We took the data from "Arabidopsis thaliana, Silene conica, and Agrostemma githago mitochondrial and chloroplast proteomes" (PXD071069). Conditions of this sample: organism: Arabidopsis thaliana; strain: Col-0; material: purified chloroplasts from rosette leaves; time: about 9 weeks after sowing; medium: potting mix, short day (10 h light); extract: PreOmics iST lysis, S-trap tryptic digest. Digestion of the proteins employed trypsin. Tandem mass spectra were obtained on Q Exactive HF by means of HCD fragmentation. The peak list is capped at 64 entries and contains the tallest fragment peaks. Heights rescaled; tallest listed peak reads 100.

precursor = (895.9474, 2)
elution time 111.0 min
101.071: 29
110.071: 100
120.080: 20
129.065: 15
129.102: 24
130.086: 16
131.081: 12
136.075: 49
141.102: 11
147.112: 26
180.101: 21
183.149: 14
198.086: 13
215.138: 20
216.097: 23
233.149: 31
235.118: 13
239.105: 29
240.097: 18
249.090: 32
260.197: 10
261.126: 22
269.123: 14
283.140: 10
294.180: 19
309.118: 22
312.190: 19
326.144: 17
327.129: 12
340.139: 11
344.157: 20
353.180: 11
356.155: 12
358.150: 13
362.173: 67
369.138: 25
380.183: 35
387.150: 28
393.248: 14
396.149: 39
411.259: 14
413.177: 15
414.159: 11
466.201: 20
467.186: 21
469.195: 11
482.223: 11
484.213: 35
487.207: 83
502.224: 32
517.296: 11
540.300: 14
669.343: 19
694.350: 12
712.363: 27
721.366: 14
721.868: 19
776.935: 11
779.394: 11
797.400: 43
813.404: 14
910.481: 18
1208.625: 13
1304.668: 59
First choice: YWHPFTEEAIEQIK
Probability correct: 0.90
Molecular formula: C85H119N19O24; Precursor mass error: +7.1 ppm; Cleavages seen: 5 of 13; Order not fixed by the main ion series: Y1-W2, P4-I10, E11-Q12
Ions assigned: y1 at 147.11, y2 at 260.20, y4 at 517.30, y11 at 1304.67, y12²⁺ at 721.37, b3 at 487.21, y1-H2O at 129.10, y1-NH3 at 130.09, y12-H2O²⁺ at 712.36, b3-H2O at 469.20, Imm-Q at 101.07, Imm-H at 110.07, Imm-F at 120.08, Imm-Y at 136.08, y12²⁺+i at 721.87